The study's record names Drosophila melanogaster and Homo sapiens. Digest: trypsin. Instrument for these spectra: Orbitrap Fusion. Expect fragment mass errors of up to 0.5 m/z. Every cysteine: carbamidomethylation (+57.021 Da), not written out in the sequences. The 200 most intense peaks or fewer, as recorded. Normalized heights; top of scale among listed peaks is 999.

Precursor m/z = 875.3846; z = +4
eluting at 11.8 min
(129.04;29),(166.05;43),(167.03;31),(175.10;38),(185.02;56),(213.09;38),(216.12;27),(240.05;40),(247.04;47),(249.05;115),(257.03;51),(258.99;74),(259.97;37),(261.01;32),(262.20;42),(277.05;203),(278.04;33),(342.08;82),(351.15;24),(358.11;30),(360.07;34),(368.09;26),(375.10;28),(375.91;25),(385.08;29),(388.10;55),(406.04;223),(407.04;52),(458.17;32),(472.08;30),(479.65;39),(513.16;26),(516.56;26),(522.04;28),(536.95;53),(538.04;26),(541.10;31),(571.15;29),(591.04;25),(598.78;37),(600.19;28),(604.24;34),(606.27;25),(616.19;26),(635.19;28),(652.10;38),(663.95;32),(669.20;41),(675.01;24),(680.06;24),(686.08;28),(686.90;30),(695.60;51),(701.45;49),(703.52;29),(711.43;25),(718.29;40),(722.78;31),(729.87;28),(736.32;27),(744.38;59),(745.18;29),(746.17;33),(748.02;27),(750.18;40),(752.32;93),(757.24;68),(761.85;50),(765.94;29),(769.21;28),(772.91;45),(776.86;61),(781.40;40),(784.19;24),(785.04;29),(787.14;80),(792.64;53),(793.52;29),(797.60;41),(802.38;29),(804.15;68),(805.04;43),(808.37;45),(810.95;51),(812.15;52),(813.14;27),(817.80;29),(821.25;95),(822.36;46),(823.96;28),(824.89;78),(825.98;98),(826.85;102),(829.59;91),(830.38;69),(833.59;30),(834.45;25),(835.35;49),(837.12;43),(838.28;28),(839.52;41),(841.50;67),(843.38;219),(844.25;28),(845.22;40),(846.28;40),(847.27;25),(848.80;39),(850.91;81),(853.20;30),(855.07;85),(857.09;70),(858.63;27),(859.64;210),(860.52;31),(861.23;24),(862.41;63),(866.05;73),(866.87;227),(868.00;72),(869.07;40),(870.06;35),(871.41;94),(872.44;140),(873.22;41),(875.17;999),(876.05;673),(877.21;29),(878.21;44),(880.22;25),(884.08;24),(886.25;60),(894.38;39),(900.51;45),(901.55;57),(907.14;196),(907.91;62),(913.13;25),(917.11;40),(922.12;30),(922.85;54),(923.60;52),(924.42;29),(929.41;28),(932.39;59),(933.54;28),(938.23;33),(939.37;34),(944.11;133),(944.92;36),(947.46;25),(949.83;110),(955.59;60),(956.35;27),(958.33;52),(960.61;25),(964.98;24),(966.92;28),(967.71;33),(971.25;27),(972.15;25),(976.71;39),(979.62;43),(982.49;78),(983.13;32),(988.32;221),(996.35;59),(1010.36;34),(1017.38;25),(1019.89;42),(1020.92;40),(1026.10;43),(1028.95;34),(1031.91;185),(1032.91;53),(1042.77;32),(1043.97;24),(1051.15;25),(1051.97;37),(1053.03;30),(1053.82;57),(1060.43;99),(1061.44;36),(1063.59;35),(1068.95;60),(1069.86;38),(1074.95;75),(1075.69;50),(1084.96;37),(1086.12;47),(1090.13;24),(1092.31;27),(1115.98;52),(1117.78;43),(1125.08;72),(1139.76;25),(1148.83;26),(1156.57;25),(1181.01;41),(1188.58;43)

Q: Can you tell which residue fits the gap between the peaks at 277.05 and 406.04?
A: The spacing of 128.99 matches glutamate (E), whose residue mass is 129.04.

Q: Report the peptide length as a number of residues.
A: Residues: 28.

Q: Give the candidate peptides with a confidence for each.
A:
  M(ox)EEMDQSQQQQQQQQHQQQQHGEIM(ox)LSR 0.99

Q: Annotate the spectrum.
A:
y_1	175.10
a_2	249.05
b_2	277.05
y_3	375.10
b_3	406.04
b_3 isotope	407.04
y_4	522.04
y_5	635.19
b_5	652.10
y_7	821.25
y_7 isotope	822.36
y_22 3+	907.14
y_15 2+	932.39
y_23 3+	949.83
y_8	958.33
y_24 3+	988.32
y_25 3+	1031.91
y_17 2+	1060.43
y_26 3+	1074.95
y_19 2+	1188.58